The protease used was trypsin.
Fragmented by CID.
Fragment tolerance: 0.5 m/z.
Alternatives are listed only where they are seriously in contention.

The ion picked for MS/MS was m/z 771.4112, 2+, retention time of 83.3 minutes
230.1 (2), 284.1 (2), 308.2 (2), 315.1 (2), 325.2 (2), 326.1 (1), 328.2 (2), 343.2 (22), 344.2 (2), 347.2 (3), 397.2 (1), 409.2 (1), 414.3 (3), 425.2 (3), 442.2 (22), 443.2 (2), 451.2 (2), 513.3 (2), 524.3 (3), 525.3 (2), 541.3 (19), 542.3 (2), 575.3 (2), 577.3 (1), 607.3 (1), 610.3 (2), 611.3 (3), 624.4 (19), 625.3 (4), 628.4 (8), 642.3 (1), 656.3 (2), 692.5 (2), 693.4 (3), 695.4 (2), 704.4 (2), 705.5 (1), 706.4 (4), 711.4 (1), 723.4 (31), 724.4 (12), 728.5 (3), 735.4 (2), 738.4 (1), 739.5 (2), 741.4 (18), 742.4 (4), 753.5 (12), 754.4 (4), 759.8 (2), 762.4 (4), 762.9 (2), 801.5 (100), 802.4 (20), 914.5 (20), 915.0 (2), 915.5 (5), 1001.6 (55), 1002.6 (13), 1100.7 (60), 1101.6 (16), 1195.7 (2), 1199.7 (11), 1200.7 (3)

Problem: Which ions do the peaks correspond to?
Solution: 347.2 -> y3 +TAR, 704.4 -> y6 +EEV, 801.5 -> y7 +P, 914.5 -> y8 +L, 1001.6 -> y9 +S, 1100.7 -> y10 +V, 1199.7 -> y11 +V, 343.2 -> b3 +NDL, 442.2 -> b4 +V, 541.3 -> b5 +V, 628.4 -> b6 +S, 741.4 -> b7 +L, 1195.7 -> b11, 425.2 -> b4-NH3, 524.3 -> b5-NH3, 610.3 -> b6-H2O, 611.3 -> b6-NH3, 723.4 -> b7-H2O, 414.3 -> a4, 762.4 -> prec-H2O++, 443.2 -> b4 isotope, 542.3 -> b5 isotope, 742.4 -> b7 isotope, 802.4 -> y7 isotope, 1002.6 -> y9 isotope, 1101.6 -> y10 isotope, 1200.7 -> y11 isotope

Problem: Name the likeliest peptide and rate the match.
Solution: NDLVVSLPEEVTAR [very high, 99%]

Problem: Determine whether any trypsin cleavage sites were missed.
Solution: No missed sites.

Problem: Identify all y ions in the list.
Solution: y3, y6, y7, y8, y9, y10 and y11.